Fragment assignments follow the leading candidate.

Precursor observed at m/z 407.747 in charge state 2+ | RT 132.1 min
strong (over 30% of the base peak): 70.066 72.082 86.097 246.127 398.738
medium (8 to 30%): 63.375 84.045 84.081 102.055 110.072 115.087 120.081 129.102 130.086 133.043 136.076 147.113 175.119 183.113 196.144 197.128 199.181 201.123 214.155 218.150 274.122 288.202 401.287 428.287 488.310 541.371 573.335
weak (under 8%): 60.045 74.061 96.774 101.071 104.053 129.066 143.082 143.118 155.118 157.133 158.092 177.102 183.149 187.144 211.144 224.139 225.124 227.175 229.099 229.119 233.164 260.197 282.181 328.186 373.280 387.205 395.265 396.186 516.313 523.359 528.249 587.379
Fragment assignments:
* 70.07 = immonium P
* 84.08 = immonium K-NH3
* 86.10 = immonium L/I
* 129.10 = y1-H2O
* 130.09 = y1-NH3
* 133.04 = a1
* 147.11 = y1
* 183.15 = int(LP-CO)
* 199.18 = int(LL-CO)
* 201.12 = y2-NH3
* 211.14 = int(LP)
* 218.15 = y2
* 227.18 = int(LL)
* 246.13 = a2
* 274.12 = b2
* 282.18 = int(PLA)
* 387.21 = b3
* 395.27 = int(LPLA)
* 398.74 = parent-H2O++
* 428.29 = y4
* 541.37 = y5
Best match: C(+57.02)LLPLAK
Estimated probability: 80%

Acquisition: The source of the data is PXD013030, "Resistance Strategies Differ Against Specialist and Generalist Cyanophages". Conditions of this sample: organism: Synechococcus; treatment: cyanophage infection. enzyme=trypsin. Instrument: Q Exactive, HCD.